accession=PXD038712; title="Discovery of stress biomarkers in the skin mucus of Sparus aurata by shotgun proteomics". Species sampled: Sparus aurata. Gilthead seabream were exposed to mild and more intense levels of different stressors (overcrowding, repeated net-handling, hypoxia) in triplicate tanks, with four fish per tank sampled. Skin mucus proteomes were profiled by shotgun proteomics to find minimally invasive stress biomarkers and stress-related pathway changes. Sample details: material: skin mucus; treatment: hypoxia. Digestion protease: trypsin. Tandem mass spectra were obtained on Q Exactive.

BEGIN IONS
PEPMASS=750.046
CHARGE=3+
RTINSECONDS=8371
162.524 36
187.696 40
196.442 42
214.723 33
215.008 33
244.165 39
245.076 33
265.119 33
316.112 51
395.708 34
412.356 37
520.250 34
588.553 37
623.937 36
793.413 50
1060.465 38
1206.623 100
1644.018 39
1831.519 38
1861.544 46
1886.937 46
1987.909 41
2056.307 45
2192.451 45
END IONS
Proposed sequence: DEAVTPQTSLPDVQGFQFLR (60%) / anything else (40%)
Measured neutral mass: 2247.116 Da
Assigned peaks: 1206.623 (y10); 316.112 (b3); 245.076 (b2)